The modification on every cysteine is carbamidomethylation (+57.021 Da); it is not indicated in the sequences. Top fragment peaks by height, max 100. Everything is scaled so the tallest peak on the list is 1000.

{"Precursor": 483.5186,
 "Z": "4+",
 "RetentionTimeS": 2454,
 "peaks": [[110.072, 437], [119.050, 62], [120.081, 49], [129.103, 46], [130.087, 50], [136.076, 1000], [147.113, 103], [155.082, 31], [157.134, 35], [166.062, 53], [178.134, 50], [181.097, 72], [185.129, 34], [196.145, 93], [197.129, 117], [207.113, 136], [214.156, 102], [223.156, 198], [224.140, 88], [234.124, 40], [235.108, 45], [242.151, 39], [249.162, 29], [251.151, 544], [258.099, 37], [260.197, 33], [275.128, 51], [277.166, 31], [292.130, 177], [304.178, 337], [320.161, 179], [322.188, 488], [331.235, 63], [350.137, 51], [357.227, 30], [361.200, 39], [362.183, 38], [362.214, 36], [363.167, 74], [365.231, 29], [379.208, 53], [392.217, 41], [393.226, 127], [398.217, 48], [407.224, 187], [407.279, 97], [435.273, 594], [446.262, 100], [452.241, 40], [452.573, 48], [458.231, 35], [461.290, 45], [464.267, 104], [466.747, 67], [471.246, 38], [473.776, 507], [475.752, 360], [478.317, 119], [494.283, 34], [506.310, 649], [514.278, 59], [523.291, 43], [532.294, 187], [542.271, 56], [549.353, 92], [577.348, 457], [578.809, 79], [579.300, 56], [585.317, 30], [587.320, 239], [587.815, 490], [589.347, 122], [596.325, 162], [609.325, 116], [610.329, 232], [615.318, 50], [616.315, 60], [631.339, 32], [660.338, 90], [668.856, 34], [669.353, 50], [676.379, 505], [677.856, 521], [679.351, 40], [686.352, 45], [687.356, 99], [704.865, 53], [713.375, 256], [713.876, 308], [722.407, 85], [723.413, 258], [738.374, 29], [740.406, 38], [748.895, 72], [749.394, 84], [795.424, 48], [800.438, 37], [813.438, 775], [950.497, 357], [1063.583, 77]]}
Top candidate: HLALAAYQIHHSLRPGF (confidence 99%)
Chemical formula: C90H135N27O21
Calculated mass: 1930.0326 Da
Error: +6.6 ppm
Organism: Homo sapiens
Measured neutral mass: 1930.045 Da
Residues whose order the peaks leave open: H1-L2, L13-R14, P15-F17
Matched peaks: 110.072 imm H, 120.081 imm F, 136.076 imm Y, 155.082 int. PG, 157.134 int. LA-CO, 185.129 int. LA, 207.113 int. AY-CO, 214.156 int. QI-CO, 223.156 a2, 235.108 int. AY, 242.151 int. QI, 251.151 b2, 275.128 int. HH, 292.130 int. YQ, 304.178 b3-H2O, 320.161 y3, 322.188 b3, 357.227 int. SLR, 363.167 int. AYQ, 379.208 int. QIH, 398.217 y7-H2O++, 407.224 y7++, 407.279 a4, 435.273 b4, 452.241 y11+++, 452.573 y11+++ iso1, 466.747 y8-H2O++, 475.752 y8++, 478.317 a5, 494.283 int. HSLR, 506.310 b5, 523.291 y9-H2O++, 532.294 y9++, 542.271 int. YQIH, 549.353 a6, 577.348 b6, 587.320 y10-H2O++, 587.815 y10-NH3++, 589.347 y5, 596.325 y10++, 668.856 y11-H2O++, 669.353 y11-H2O++ iso1, 676.379 y6, 677.856 y11++, 704.865 y12-NH3++, 713.375 y12++, 713.876 y12++ iso1, 722.407 b7-H2O, 740.406 b7, 748.895 y13++, 749.394 y13++ iso1, 795.424 y7-H2O, 813.438 y7, 950.497 y8, 1063.583 y9

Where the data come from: The sample was taken from Homo sapiens. The fragments were produced by HCD.